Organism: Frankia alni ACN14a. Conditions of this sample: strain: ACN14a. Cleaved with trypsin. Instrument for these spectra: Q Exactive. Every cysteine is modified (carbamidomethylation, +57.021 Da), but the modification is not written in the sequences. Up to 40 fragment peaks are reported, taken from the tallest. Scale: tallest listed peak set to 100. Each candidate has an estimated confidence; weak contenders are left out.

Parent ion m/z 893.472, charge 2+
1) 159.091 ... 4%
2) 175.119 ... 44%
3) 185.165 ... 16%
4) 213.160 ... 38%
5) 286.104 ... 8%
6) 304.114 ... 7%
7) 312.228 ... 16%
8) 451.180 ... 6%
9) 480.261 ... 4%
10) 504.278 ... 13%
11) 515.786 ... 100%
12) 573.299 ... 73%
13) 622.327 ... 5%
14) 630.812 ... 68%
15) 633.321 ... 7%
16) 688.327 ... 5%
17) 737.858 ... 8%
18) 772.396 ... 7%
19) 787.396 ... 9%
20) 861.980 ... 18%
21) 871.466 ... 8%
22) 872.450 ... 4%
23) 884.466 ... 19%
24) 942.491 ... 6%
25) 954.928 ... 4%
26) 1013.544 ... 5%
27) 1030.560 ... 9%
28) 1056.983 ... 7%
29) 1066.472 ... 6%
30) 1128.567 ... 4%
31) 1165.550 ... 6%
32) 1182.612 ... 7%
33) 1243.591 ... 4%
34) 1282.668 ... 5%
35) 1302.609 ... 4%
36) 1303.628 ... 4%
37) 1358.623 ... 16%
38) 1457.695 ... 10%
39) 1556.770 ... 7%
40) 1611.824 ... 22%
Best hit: VLVVDDDAAVRESLER
Match probability: 0.99
Modified residues: none; Molecular formula: C75H128N22O28; Matched intensity: 84%; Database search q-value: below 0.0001; Protein match: Transcriptional regulatory protein (FRAAL1850, Q0RPN0); Position in protein: 10-25; Neutral mass: 1784.929 Da; Order taken from the database: V1-L2, A8-R11, S13-E15
Peak identities: 175.119 (y1), 185.165 (a2), 213.160 (b2), 312.228 (b3), 504.278 (y4), 515.786 (y9(2+)), 573.299 (y10(2+)), 630.812 (y11(2+)), 633.321 (y5), 688.327 (y12(2+)), 737.858 (y13(2+)), 772.396 (y6-NH3), 787.396 (y14(2+)), 871.466 (y7-NH3), 884.466 (prec-H2O(2+)), 1013.544 (y9-NH3), 1030.560 (y9), 1128.567 (y10-NH3), 1243.591 (y11-NH3), 1282.668 (b12), 1358.623 (y12-NH3), 1457.695 (y13-NH3), 1556.770 (y14-NH3), 1611.824 (b15)
Likely interfering peptide: SSEFLWQEGHTAHVDEAEAAAYAR, 3+, precursor 892.41. Ions: 304.114 (b3), 451.180 (b4), 622.327 (y6), 1165.550 (y11), 1302.609 (y12)